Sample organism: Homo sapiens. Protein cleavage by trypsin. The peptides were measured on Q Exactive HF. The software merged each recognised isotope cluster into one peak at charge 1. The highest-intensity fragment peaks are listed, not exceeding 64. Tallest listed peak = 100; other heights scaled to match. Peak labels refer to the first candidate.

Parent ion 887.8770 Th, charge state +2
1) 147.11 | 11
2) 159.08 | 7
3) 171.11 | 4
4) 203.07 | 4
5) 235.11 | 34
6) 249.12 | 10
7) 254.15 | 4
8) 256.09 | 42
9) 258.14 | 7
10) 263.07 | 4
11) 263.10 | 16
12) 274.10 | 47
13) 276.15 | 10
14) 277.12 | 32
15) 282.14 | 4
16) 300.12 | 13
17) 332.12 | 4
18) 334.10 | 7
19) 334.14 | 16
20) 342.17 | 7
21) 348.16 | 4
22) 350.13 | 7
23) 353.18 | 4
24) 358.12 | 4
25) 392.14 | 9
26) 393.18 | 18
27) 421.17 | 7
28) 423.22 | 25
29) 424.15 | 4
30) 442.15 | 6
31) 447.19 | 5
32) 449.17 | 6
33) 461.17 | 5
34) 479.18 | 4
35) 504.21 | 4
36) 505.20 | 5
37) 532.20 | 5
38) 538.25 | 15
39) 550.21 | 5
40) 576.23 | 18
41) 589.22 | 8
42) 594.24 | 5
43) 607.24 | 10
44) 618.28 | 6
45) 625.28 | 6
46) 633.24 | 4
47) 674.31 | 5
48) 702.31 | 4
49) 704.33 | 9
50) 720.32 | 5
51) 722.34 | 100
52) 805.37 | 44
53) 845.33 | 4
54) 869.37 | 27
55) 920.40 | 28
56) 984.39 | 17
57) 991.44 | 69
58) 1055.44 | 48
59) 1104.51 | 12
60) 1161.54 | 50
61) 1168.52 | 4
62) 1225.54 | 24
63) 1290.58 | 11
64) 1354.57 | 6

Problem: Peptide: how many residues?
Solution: The peptide has 16 residues.

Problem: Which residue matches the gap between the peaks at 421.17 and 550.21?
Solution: Delta = 129.04; match: glutamate (E) (residue mass 129.04).

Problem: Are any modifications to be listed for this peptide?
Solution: Yes, specifically oxidation on M10.

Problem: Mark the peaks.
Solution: {"147.11": "y1", "276.15": "y2", "423.22": "y3", "538.25": "y4", "625.28": "y5", "722.34": "y6", "869.37": "y7", "984.39": "y8", "1055.44": "y9", "1168.52": "y10", "1225.54": "y11", "1354.57": "y12", "159.08": "b2", "274.10": "b3", "421.17": "b4", "550.21": "b5", "607.24": "b6", "720.32": "b7", "258.14": "y2-H2O", "704.33": "y6-H2O", "805.37": "y7-CH4SO", "920.40": "y8-CH4SO", "991.44": "y9-CH4SO", "1161.54": "y11-CH4SO", "1290.58": "y12-CH4SO", "256.09": "b3-H2O", "532.20": "b5-H2O", "589.22": "b6-H2O", "702.31": "b7-H2O", "393.18": "a4", "171.11": "internal-GI", "203.07": "internal-SD", "235.11": "internal-DF-CO", "249.12": "internal-FE-CO", "263.07": "internal-DM[Oxidation]", "263.10": "internal-DF", "277.12": "internal-FE", "300.12": "internal-PSD", "332.12": "internal-SDF-H2O", "334.10": "internal-ADM[Oxidation]", "350.13": "internal-SDF", "392.14": "internal-DFE", "447.19": "internal-PSDF", "449.17": "internal-DFEG", "479.18": "internal-SDFE", "576.23": "internal-PSDFE"}

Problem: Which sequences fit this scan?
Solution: ASDFEGIADM[Oxidation]PSDFEK
Match probability: 0.99
Also possible: none in contention

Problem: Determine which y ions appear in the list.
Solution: y1, y2, y3, y4, y5, y6, y7, y8, y9, y10, y11 and y12.

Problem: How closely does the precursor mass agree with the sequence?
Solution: The error is -0.5 ppm, given a calculated m/z of 887.8774.